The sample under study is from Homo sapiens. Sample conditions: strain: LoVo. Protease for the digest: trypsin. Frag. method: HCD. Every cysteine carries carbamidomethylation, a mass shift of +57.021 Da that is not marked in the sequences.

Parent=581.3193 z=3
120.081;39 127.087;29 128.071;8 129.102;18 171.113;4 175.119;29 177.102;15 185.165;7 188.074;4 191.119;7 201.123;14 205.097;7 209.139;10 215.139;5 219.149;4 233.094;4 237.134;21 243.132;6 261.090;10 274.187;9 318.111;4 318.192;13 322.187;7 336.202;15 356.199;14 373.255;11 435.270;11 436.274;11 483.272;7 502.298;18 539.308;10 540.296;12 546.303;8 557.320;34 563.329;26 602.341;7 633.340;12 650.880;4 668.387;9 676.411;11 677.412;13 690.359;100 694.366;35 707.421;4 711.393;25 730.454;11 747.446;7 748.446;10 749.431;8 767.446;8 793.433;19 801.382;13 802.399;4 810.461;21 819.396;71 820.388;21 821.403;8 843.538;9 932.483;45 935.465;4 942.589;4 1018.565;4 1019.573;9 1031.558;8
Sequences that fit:
#1 HVVFGK[+43.0058]VLEGMEVVR: 99%
Elemental formula: C78H128N22O21S | Monoisotopic mass: 1740.9345 Da | Precursor error: +0.9 ppm | Share of listed intensity explained: 62% | Bonds covered: 13 of 14 | Protein match: Peptidyl-prolyl cis-trans isomerase B (PPIB, P23284) | Location: 166-180 | Neutral mass: 1740.936 Da
Fragment matches:
175.119  y1+
274.187  y2+
373.255  y3+
502.298  y4+
633.340  y5+
690.359  y6+
819.396  y7+
932.483  y8+
1031.558  y9+
237.134  b2+
336.202  b3+
483.272  b4+
540.296  b5+
711.393  b6+
356.199  b6++
810.461  b7+
318.192  b3-H2O+
694.366  b6-NH3+
793.433  b7-NH3+
546.303  b10-H2O++
209.139  a2+
177.102  int. FG-CO
205.097  int. FG
215.139  int. LE-CO
233.094  int. ME-CO
243.132  int. LE
261.090  int. ME
318.111  int. EGM
120.081  Imm-F